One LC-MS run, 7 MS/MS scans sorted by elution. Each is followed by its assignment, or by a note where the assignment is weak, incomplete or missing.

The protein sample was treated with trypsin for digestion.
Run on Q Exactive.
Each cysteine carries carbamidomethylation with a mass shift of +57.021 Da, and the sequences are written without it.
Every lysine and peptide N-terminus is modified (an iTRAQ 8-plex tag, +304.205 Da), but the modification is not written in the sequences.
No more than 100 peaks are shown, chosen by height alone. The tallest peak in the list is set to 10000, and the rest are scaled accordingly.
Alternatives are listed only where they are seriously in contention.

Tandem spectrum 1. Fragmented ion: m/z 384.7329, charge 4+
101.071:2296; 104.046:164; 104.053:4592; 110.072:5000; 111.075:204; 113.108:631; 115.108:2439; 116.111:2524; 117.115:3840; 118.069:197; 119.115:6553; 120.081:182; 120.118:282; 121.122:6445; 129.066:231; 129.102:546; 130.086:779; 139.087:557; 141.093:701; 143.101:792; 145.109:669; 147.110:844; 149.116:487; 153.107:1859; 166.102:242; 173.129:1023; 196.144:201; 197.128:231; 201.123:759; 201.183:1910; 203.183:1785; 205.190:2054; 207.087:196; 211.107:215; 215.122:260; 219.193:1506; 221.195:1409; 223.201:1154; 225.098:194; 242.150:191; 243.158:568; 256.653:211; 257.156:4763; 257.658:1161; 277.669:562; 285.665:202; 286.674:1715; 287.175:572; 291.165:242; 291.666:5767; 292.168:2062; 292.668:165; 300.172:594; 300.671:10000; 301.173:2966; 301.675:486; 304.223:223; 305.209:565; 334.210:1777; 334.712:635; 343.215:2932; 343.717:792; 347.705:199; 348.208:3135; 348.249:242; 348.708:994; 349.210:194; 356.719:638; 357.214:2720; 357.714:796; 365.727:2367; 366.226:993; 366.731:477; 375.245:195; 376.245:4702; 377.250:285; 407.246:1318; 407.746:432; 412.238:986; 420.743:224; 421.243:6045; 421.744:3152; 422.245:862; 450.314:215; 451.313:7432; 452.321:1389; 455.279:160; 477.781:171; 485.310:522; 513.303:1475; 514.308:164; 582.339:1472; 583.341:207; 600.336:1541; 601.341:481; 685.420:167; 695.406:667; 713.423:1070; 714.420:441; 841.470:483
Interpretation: AHSIQIMK
Estimated confidence: confident
Precursor error: -5.8 ppm
Stretches of unproven order: none
Annotated peaks: y1 at 451.313; b1 at 376.245; b2 at 513.303; b2²⁺ at 257.156; b3 at 600.336; b3²⁺ at 300.671; b4 at 713.423; b4²⁺ at 357.214; b5 at 841.470; b5²⁺ at 421.243; b6²⁺ at 477.781; b3-H2O²⁺ at 291.666; b4-H2O at 695.406; b4-H2O²⁺ at 348.208; b5-H2O²⁺ at 412.238; a1 at 348.249; a2 at 485.310; a4 at 685.420; int SI-CO at 173.129; int SI at 201.123; int HS-H2O at 207.087; int HS at 225.098; int IQ at 242.150; Imm-Q at 101.071; Imm-M at 104.053; Imm-H at 110.072; whole tag at 305.209; reporter ion at 113.108; reporter ion at 115.108; reporter ion at 116.111; reporter ion at 117.115; reporter ion at 119.115; reporter ion at 120.118; reporter ion at 121.122; Imm-H+i at 111.075; b2²⁺+i at 257.658; b3-H2O²⁺+i at 292.168; b3-H2O²⁺+2i at 292.668; b3²⁺+i at 301.173; b3²⁺+2i at 301.675; b4-H2O²⁺+i at 348.708; b4-H2O²⁺+2i at 349.210; b4²⁺+i at 357.714; b1+i at 377.250; b5²⁺+i at 421.744; b5²⁺+2i at 422.245; b2+i at 514.308; b3+i at 601.341; b4+i at 714.420

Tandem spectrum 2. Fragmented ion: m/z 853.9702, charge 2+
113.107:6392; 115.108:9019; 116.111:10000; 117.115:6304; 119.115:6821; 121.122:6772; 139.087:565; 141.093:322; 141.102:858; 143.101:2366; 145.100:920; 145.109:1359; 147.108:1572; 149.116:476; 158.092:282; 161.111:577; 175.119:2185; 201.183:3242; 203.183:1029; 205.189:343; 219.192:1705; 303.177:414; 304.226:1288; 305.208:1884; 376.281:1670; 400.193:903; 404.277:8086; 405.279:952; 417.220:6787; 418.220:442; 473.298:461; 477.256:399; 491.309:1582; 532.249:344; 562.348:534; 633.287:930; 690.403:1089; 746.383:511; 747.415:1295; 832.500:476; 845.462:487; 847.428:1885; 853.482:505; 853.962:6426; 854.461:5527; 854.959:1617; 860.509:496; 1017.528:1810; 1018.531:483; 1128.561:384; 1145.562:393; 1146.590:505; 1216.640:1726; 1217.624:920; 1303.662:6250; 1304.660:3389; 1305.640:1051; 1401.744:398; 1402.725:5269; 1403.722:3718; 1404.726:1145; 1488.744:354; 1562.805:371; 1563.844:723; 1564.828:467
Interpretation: VSAQGITLTDNQR
Estimated confidence: confident
Precursor error: -0.4 ppm
Stretches of unproven order: none
Annotated peaks: y1 at 175.119; y2 at 303.177; y3 at 417.220; y4 at 532.249; y5 at 633.287; y6 at 746.383; y7 at 847.428; y9 at 1017.528; y11 at 1216.640; y12 at 1303.662; b1 at 404.277; b2 at 491.309; b3 at 562.348; b4 at 690.403; b5 at 747.415; b6 at 860.509; y1-NH3 at 158.092; y3-NH3 at 400.193; y10-NH3 at 1128.561; b2-H2O at 473.298; a1 at 376.281; precursor-NH3²⁺ at 845.462; reporter ion at 113.107; reporter ion at 115.108; reporter ion at 116.111; reporter ion at 117.115; reporter ion at 119.115; reporter ion at 121.122; b1+i at 405.279; y3+i at 418.220; y9+i at 1018.531; y12+i at 1304.660

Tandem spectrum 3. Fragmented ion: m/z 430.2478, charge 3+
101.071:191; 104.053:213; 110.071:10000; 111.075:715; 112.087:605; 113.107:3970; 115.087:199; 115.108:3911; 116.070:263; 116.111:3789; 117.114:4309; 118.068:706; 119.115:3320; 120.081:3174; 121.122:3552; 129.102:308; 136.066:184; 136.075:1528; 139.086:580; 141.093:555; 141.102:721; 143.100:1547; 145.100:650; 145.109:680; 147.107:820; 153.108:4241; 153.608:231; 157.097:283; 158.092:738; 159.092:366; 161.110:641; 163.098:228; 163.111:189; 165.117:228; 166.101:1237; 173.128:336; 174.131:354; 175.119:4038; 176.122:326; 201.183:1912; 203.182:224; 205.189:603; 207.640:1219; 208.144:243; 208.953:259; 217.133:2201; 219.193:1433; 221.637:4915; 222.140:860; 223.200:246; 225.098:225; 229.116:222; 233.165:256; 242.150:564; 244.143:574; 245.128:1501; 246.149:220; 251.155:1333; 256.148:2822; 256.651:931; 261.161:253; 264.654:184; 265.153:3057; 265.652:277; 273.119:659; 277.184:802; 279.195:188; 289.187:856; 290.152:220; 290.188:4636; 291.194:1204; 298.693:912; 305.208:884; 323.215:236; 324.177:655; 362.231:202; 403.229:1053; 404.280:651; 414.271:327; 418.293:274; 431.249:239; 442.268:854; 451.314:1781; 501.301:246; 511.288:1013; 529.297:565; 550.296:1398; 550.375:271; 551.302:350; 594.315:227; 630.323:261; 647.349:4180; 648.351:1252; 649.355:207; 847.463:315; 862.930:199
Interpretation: HSLPFLDR
Estimated confidence: likely
Annotated peaks: y1 at 175.119; y3 at 403.229; y4 at 550.296; y5 at 647.349; y5²⁺ at 324.177; y7 at 847.463; b1 at 442.268; b1²⁺ at 221.637; b2 at 529.297; b2²⁺ at 265.153; y1-NH3 at 158.092; y2-NH3 at 273.119; y5-NH3 at 630.323; b2-H2O at 511.288; b2-H2O²⁺ at 256.148; a1 at 414.271; a2 at 501.301; int PF-CO at 217.133; int LD at 229.116; int PF at 245.128; Imm-H at 110.071; Imm-R-NH3 at 112.087; whole tag at 305.208; reporter ion at 113.107; reporter ion at 115.108; reporter ion at 116.111; reporter ion at 117.114; reporter ion at 119.115; reporter ion at 121.122; Imm-H+i at 111.075; y1+i at 176.122; b1²⁺+i at 222.140; b2-H2O²⁺+i at 256.651; b2²⁺+i at 265.652; y4+i at 551.302; y5+i at 648.351; y5+2i at 649.355

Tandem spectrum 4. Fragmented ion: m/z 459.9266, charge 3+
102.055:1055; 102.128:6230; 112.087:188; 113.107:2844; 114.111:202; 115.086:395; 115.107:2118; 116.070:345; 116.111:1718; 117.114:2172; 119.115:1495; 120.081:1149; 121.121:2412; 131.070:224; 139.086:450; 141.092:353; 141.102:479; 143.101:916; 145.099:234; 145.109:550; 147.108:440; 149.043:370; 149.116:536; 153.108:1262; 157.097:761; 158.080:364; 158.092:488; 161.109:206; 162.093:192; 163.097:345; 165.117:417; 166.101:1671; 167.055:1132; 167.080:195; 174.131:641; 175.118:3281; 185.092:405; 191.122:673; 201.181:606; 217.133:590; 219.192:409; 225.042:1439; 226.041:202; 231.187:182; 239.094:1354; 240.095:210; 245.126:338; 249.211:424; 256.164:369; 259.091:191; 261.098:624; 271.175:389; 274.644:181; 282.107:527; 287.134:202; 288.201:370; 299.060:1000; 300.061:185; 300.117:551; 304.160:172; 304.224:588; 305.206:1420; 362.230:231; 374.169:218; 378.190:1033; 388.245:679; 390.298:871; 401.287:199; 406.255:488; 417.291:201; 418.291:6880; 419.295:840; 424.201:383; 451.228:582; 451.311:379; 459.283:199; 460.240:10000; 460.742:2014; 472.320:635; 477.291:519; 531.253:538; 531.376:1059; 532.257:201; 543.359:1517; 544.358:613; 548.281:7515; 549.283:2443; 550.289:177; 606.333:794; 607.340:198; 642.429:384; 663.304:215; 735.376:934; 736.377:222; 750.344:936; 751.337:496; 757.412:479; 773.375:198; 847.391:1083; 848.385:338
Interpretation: LLPSDPFER
Estimated confidence: confident
Precursor error: -2.0 ppm
Stretches of unproven order: none
Annotated peaks: y1 at 175.118; y2 at 304.160; y3 at 451.228; y4 at 548.281; y4²⁺ at 274.644; y5 at 663.304; y6 at 750.344; y7 at 847.391; y7²⁺ at 424.201; b1 at 418.291; b2 at 531.376; y1-NH3 at 158.092; y2-NH3 at 287.134; y4-NH3 at 531.253; a1 at 390.298; int PSD-H2O at 282.107; int PSD at 300.117; int PFE at 374.169; Imm-E at 102.055; Imm-R-NH3 at 112.087; reporter ion at 113.107; reporter ion at 114.111; reporter ion at 115.107; reporter ion at 116.111; reporter ion at 117.114; reporter ion at 119.115; reporter ion at 121.121; b1+i at 419.295; y4-NH3+i at 532.257; y4+i at 549.283; y4+2i at 550.289

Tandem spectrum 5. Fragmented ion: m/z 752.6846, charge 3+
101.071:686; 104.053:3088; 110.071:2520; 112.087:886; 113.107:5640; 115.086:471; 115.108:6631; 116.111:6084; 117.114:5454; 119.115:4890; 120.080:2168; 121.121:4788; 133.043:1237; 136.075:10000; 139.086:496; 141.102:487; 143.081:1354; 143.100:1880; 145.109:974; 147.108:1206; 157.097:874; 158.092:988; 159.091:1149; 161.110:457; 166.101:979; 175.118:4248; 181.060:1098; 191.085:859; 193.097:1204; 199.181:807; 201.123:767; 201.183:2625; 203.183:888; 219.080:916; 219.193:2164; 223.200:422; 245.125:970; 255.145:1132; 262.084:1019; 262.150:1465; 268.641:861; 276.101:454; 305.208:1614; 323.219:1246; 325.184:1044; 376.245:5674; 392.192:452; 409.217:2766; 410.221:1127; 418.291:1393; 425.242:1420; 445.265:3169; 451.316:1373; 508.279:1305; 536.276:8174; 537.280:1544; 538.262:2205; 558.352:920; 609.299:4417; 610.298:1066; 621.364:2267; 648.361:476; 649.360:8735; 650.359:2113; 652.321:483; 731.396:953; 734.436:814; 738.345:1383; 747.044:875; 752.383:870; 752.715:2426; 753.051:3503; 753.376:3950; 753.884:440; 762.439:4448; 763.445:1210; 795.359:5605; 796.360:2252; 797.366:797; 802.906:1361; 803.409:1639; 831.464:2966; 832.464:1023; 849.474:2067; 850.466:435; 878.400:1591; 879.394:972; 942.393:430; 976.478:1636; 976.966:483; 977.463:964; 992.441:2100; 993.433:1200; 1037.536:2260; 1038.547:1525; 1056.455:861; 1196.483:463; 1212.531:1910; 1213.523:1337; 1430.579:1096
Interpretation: ACLISM(ox)GYNM(ox)GEAEFAR
Estimated confidence: probable
Precursor error: -0.4 ppm
Stretches of unproven order: M6-A16
Annotated peaks: y1 at 175.118; b1 at 376.245; b2 at 536.276; b3 at 649.360; b4 at 762.439; b5 at 849.474; y1-NH3 at 158.092; b5-H2O at 831.464; a2 at 508.279; a3 at 621.364; Imm-M at 104.053; Imm-R-NH3 at 112.087; Imm-C(cam) at 133.043; Imm-Y at 136.075; whole tag at 305.208; reporter ion at 113.107; reporter ion at 115.108; reporter ion at 116.111; reporter ion at 117.114; reporter ion at 119.115; reporter ion at 121.121; b2+i at 537.280; b3+i at 650.359; b4+i at 763.445; b5-H2O+i at 832.464

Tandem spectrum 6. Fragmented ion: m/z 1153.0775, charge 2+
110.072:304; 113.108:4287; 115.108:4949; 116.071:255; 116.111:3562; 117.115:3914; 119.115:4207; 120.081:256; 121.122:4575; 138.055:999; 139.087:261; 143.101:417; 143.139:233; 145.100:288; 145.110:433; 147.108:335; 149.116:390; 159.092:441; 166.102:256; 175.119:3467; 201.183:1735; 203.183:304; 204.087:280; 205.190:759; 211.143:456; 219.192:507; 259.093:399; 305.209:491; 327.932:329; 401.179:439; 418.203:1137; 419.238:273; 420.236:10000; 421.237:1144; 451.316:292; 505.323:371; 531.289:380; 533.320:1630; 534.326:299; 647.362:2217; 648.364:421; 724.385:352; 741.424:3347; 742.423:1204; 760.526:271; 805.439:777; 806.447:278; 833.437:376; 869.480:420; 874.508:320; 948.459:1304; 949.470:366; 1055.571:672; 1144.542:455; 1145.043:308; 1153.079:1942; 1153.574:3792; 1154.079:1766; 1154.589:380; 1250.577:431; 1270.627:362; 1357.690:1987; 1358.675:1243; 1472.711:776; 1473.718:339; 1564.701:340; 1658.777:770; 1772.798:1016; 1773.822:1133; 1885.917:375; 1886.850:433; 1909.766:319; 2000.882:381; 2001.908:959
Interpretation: DINWDSSQWQPLIQDR
Estimated confidence: confident
Precursor error: -1.6 ppm
Stretches of unproven order: S7-Q8, P11-L12, Q14-D15
Annotated peaks: y1 at 175.119; y3 at 418.203; y4 at 531.289; y6 at 741.424; y7 at 869.480; y8 at 1055.571; y10 at 1270.627; y11 at 1357.690; y12 at 1472.711; y13 at 1658.777; y14 at 1772.798; y15 at 1885.917; b1 at 420.236; b2 at 533.320; b3 at 647.362; b4 at 833.437; b5 at 948.459; b8 at 1250.577; b10 at 1564.701; y3-NH3 at 401.179; y6-NH3 at 724.385; a2 at 505.323; precursor-NH3²⁺ at 1144.542; precursor²⁺ at 1153.079; int PL at 211.143; Imm-W at 159.092; whole tag at 305.209; reporter ion at 113.108; reporter ion at 115.108; reporter ion at 116.111; reporter ion at 117.115; reporter ion at 119.115; reporter ion at 121.122; b1+i at 421.237; b2+i at 534.326; b3+i at 648.364; y6+i at 742.423; b5+i at 949.470; precursor-NH3²⁺+i at 1145.043; precursor²⁺+i at 1153.574; precursor²⁺+2i at 1154.079; precursor²⁺+3i at 1154.589; y12+i at 1473.718

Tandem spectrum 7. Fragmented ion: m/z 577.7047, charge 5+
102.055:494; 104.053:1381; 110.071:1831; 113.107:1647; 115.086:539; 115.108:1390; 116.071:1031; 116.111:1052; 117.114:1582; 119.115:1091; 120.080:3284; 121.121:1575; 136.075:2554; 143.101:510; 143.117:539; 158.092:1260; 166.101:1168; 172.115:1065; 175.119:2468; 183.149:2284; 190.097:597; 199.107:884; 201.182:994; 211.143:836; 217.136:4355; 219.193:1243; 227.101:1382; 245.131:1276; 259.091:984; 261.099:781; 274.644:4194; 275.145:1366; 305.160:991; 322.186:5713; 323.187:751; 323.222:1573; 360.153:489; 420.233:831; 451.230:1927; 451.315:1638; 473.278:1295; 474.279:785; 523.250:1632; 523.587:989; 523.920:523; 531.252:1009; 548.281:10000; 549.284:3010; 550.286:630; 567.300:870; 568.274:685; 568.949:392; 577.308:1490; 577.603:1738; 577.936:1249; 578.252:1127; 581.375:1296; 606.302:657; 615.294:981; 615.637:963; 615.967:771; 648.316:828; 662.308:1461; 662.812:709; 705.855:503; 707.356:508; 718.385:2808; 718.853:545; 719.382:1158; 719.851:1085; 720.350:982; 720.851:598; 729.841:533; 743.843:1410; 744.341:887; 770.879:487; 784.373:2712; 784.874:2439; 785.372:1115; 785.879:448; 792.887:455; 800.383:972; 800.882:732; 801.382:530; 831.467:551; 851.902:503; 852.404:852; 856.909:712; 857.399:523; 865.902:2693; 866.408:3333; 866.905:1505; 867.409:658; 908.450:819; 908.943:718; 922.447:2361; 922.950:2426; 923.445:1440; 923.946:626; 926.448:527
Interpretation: MIADDHSLNHEYLPILGLPEFR
Estimated confidence: confident
Precursor error: -0.9 ppm
From protein: aspartate transaminase (GOT1, A0A7R5UCR4)
Position in protein: 29-50
Stretches of unproven order: M1-H10, P14-I15, G17-L18
Annotated peaks: y1 at 175.119; y2 at 322.186; y3 at 451.230; y4 at 548.281; y4²⁺ at 274.644; y6 at 718.385; y7 at 831.467; b10²⁺ at 719.851; b11²⁺ at 784.373; b11³⁺ at 523.250; b12²⁺ at 865.902; b13²⁺ at 922.447; b13³⁺ at 615.294; y1-NH3 at 158.092; y2-NH3 at 305.160; y4-NH3 at 531.252; b12-H2O²⁺ at 856.909; b12-NH3²⁺ at 857.399; int LP-CO at 183.149; int PE-CO at 199.107; int LP at 211.143; int PE at 227.101; Imm-E at 102.055; Imm-M at 104.053; Imm-H at 110.071; Imm-Y at 136.075; reporter ion at 113.107; reporter ion at 115.108; reporter ion at 116.111; reporter ion at 117.114; reporter ion at 119.115; reporter ion at 121.121; y4²⁺+i at 275.145; y2+i at 323.187; b11³⁺+i at 523.587; b11³⁺+2i at 523.920; y4+i at 549.284; y4+2i at 550.286; y6+i at 719.382; b10²⁺+i at 720.350; b10²⁺+2i at 720.851; b11²⁺+i at 784.874; b11²⁺+2i at 785.372; b11²⁺+3i at 785.879; b12²⁺+i at 866.408; b12²⁺+2i at 866.905; b12²⁺+3i at 867.409; b13²⁺+i at 922.950; b13²⁺+2i at 923.445; b13²⁺+3i at 923.946